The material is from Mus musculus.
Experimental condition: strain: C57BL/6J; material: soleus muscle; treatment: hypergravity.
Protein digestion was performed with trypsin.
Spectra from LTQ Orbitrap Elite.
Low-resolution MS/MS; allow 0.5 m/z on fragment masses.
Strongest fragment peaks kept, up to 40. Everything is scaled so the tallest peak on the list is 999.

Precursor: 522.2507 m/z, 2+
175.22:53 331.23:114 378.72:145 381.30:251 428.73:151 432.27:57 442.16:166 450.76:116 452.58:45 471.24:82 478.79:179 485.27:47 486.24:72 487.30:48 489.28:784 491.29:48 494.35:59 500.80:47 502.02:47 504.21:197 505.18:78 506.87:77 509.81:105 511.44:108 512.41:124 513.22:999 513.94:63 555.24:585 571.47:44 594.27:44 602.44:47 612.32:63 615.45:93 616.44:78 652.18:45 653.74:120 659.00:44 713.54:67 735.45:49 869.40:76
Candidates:
1. C[Pyro-carbamidomethyl]SGPGLGTGVR (confidence 90%)
PTMs: cyclised carbamidomethylation on C1
Monoisotopic mass: 1042.4866 Da
Precursor mass error: +0.3 ppm
Intensity explained: 59%
Bond coverage: 7 of 10
Protein's organism: Mus musculus
Ions assigned: 175.22: y1; 331.23: y3; 432.27: y4; 489.28: y5; 602.44: y6; 378.72: y8^2; 450.76: y10^2; 442.16: b5; 555.24: b6; 612.32: b7; 869.40: b10; 471.24: y5-18; 594.27: b7-18; 513.22: p-18^2